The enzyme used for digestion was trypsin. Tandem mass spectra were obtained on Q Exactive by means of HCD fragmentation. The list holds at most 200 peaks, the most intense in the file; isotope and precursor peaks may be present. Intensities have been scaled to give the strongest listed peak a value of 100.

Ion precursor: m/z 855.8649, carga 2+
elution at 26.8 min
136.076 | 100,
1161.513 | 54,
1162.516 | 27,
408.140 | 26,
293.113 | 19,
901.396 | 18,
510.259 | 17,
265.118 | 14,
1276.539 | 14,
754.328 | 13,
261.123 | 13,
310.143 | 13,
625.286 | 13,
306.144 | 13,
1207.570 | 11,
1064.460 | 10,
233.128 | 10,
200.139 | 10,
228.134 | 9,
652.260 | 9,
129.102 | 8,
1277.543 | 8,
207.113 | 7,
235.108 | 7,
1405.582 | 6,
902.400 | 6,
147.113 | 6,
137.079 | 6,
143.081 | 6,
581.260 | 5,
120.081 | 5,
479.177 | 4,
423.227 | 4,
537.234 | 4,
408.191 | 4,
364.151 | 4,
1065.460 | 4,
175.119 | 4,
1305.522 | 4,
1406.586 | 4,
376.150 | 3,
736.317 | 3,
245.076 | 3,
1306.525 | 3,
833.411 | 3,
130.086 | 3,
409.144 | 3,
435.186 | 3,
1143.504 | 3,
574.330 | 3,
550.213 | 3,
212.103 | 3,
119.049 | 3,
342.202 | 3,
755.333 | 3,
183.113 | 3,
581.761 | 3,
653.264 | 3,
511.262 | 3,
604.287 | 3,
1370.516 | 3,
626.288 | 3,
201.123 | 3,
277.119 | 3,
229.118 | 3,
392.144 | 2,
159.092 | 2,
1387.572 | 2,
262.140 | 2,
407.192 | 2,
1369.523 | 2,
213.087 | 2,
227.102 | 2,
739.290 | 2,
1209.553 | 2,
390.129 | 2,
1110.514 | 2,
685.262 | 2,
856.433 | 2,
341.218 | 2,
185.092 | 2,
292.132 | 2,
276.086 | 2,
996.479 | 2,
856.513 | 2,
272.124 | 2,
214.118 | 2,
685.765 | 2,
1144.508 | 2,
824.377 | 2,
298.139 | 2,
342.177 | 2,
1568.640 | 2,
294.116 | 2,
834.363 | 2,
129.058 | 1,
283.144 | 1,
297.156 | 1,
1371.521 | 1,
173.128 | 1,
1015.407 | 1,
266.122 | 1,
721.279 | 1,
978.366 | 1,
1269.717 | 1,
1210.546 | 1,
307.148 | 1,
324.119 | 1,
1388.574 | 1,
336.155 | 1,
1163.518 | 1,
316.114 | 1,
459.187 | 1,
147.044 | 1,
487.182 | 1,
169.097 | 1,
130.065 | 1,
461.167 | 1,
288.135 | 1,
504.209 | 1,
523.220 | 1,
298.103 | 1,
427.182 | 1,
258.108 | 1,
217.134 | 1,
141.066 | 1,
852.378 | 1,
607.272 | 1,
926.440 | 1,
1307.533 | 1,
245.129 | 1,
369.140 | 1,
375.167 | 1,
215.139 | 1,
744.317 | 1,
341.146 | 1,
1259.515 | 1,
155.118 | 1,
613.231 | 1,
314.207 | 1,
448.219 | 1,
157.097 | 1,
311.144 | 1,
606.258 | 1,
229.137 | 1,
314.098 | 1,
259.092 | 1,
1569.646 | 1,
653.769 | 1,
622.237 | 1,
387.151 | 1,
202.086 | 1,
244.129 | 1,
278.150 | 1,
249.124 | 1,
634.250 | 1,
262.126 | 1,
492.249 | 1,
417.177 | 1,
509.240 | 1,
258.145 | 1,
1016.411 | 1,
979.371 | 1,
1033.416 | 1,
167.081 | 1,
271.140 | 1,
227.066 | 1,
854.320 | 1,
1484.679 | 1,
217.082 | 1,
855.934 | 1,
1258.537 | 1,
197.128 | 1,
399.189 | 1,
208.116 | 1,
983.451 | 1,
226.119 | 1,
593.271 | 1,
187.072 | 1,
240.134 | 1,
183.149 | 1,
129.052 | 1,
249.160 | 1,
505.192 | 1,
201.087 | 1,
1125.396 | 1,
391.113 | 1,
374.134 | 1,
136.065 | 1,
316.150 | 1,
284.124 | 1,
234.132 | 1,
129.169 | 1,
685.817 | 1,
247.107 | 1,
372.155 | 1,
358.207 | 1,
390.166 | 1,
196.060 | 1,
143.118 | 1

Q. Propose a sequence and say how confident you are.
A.
- AAYEDPYFEDSLM(diox)K (confidence 90%)

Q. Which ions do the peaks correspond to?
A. 120.08: imm(F) | 129.10: y1-H2O | 130.09: y1-NH3 | 136.08: imm(Y) | 137.08: imm(Y) iso1 | 143.08: b2 | 147.11: y1 | 173.13: internal SL-CO | 183.11: internal SL-H2O | 185.09: internal DP-CO | 201.12: internal SL | 207.11: internal AY-CO | 208.12: internal AY-CO iso1 | 213.09: internal DP | 217.08: internal ED-CO | 227.07: internal ED-H2O | 233.13: internal PY-CO | 234.13: internal PY-CO iso1 | 235.11: internal AY | 245.08: internal ED | 249.12: internal FE-CO | 261.12: internal PY | 262.13: internal PY iso1 | 277.12: internal FE | 278.15: a3 | 288.14: b3-H2O | 292.13: y2-H2O | 293.11: y2-NH3 | 294.12: y2-NH3 iso1 | 298.14: internal DSL-H2O | 306.14: b3 | 307.15: b3 iso1 | 310.14: y2 | 311.14: y2 iso1 | 316.15: internal DSL | 364.15: internal AYE | 374.13: internal FED-H2O | 376.15: internal DPY | 390.13: internal YED-H2O | 392.14: internal FED | 407.19: a4 | 408.14: internal YED | 408.19: internal PYF | 409.14: internal YED iso1 | 417.18: b4-H2O | 423.23: y3 | 435.19: b4 | 479.18: internal AYED | 492.25: y4-H2O | 505.19: internal YEDP | 510.26: y4 | 511.26: y4 iso1 | 523.22: internal DPYF | 537.23: internal PYFE | 550.21: b5 | 581.26: y9(2+) | 581.76: y9(2+) iso1 | 607.27: y5-H2O | 625.29: y5 | 626.29: y5 iso1 | 652.26: internal PYFED | 653.26: internal PYFED iso1 | 736.32: y6-H2O | 739.29: internal PYFEDS | 754.33: y6 | 755.33: y6 iso1 | 901.40: y7 | 902.40: y7 iso1 | 1064.46: y8 | 1065.46: y8 iso1 | 1143.50: y9-H2O | 1144.51: y9-H2O iso1 | 1161.51: y9 | 1162.52: y9 iso1 | 1163.52: y9 iso2 | 1258.54: y10-H2O | 1259.52: y10-NH3 | 1276.54: y10 | 1277.54: y10 iso1 | 1387.57: y11-H2O | 1388.57: y11-H2O iso1 | 1405.58: y11 | 1406.59: y11 iso1 | 1568.64: y12 | 1569.65: y12 iso1

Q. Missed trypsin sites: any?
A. Missed cleavages: none.

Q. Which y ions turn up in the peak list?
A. y1, y2, y3, y4, y5, y6, y7, y8, y9, y10, y11 and y12.

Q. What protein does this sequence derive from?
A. Extracellular solute-binding protein family 1 (Cthe_1020, A3DE73, Acetivibrio thermocellus), residues 377 to 390.

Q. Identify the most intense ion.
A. m/z 136.076 corresponds to imm(Y), i.e. the immonium ion of tyrosine.